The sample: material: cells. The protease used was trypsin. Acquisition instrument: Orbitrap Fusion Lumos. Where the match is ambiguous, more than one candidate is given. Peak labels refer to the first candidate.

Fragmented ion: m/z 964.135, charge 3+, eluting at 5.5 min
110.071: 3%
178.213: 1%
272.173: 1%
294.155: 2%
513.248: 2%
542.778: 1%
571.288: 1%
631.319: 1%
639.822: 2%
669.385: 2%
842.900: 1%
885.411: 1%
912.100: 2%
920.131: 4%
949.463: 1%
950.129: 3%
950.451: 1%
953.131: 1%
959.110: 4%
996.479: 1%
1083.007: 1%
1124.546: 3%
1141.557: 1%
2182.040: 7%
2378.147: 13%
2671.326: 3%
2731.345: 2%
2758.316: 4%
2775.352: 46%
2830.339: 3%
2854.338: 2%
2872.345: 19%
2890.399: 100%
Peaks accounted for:
110.071,imm H
272.173,y2
513.248,b5
542.778,y10++
571.288,y11++
639.822,y12++
669.385,y6
842.900,y16++
996.479,b20++
1083.007,y21-NH3++
1124.546,y11-NH3
1141.557,y11
2182.040,y21
2378.147,y23
2671.326,y26-NH3
2758.316,y27-NH3
2775.352,y27
2890.399,p
Sequence: DSPGRPVPVATETSSMHGANETPSGRPR (prob. 90%)
Modified residues: none | Explained intensity: 80% | Cleavages seen: 10 of 27 | Order taken from the database: S2-R5, P6-V7, P8-E12, T13-M16, A19-N20, E21-T22, P23-R26, P27-R28